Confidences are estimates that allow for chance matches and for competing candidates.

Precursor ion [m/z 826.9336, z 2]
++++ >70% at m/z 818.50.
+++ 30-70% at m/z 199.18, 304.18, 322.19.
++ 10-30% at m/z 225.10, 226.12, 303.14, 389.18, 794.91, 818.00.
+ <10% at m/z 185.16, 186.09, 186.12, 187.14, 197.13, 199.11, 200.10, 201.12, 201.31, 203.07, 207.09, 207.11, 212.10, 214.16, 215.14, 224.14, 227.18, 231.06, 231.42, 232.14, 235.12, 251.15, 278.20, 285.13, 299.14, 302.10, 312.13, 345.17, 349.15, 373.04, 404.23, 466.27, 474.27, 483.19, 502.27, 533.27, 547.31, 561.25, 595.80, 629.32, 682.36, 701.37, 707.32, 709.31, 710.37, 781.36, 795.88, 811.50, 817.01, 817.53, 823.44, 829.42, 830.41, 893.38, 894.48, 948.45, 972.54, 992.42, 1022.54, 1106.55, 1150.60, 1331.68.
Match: AIHPQYLAQQISHF - secure, 99%
Elemental formula: C77H113N21O20 | Theoretical neutral mass: 1651.8471 Da | Error: +3.4 ppm | Intensity explained: 32% | Bond coverage: 8 of 13 | Cleavage: one end was not made by the enzyme
Marked peaks:
m/z 303.14: y2
m/z 830.41: y7
m/z 1106.55: y9
m/z 1331.68: y11
m/z 322.19: b3
m/z 547.31: b5
m/z 710.37: b6
m/z 823.44: b7
m/z 894.48: b8
m/z 1022.54: b9
m/z 1150.60: b10
m/z 285.13: y2-H2O
m/z 304.18: b3-H2O
m/z 389.18: internal PQY
m/z 502.27: internal PQYL

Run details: Conditions of this sample: organism: Escherichia coli prey with Bdellovibrio bacteriovorus predator; strain: B. bacteriovorus HD100 Δbd0875 on E. coli S17-1; material: empty bdelloplasts enriched by Percoll gradient; genotype: predator deletion of bd0875 (MIDAS adhesin). Digestion was done with trypsin. These are HCD spectra acquired on Q Exactive.